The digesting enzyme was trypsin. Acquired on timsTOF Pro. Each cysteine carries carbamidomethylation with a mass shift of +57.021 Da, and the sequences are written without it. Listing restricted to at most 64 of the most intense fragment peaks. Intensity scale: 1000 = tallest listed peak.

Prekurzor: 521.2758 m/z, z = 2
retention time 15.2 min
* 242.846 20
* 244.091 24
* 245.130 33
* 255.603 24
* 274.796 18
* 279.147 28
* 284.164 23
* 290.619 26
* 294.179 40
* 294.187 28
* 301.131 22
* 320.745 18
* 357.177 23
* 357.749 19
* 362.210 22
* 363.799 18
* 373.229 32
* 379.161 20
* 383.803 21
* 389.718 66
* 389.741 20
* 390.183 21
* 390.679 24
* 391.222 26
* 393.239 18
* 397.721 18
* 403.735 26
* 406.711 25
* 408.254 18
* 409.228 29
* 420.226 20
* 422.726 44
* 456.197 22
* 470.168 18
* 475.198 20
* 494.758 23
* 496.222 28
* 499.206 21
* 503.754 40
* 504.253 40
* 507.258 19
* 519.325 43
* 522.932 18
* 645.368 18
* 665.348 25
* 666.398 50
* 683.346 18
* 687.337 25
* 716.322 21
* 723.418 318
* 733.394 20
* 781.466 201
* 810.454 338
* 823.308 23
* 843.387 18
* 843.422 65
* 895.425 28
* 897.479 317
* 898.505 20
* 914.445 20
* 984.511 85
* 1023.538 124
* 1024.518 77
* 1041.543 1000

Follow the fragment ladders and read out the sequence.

Neutral precursor mass: 1040.537 Da, from m/z 521.2758 at charge 2+.

Reading the y ions from the C-terminus, with water plus a proton (19.018) as the start:
y2 294.179: +275.161 = a gap that fits F + K (order open)
y4 519.325: +225.146 = a gap that fits K + P (order open)
y5 666.398: +147.073 = F
y6 723.418: +57.020 = G
y7 810.454: +87.036 = S
y8 897.479: +87.025 = S
y9 984.511: +87.032 = S
The last y ion falls 57.03 short of MH+, which corresponds to G

From these steps alone: GSSSGF<gap 225.146><gap 275.161>.

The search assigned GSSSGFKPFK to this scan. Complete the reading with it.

The gap of 225.146 is KP, calculated 225.148.
The gap of 275.161 is FK, calculated 275.163.
Peptide mass: 1040.529 Da (calculated).

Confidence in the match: 0.90
Marked peaks:
y2	294.18
y6²⁺	362.21
SSGF internal	379.16
y4	519.33
y5	666.40
y6	723.42
y7	810.45
b9	895.43
y8	897.48
y9	984.51